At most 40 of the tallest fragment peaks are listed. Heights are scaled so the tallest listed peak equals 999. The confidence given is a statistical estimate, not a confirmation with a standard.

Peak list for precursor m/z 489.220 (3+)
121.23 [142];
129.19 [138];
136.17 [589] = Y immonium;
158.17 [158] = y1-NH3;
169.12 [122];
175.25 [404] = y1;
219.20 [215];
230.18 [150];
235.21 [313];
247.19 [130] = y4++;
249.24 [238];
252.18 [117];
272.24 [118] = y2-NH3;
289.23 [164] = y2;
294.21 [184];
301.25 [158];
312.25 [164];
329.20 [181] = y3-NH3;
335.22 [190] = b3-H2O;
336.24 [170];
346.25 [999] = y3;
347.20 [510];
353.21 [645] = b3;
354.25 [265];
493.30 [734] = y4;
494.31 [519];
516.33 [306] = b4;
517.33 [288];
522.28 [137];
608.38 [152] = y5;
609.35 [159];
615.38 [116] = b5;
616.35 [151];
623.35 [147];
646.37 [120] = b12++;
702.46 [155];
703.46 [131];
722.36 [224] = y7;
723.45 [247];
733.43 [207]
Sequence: TNHYVEGGDFGNR
Confidence: 99%
Formula: C62H88N20O22; Calculated monoisotopic mass: 1464.6382 Da; Intensity explained: 51%; Cleavages seen: 9 of 12; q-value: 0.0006; Source protein: Large ribosomal subunit protein uL30 (107964351, A0A7M7IKY1); Location: 237-249; Organism: Apis mellifera; Stretches of unproven order: T1-H3

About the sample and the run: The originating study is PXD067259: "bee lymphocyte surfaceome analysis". The biological material was derived from Apis mellifera. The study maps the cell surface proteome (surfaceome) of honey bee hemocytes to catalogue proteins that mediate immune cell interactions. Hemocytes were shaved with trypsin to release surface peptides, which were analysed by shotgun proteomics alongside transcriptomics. The sample: material: hemocytes; extract: cell-surface tryptic shaving peptides. Protease for the digest: trypsin. For these measurements the instrument was Orbitrap Exploris 240 and fragmentation was done by HCD. Fragments were measured at unit resolution, so match them within 0.5 m/z.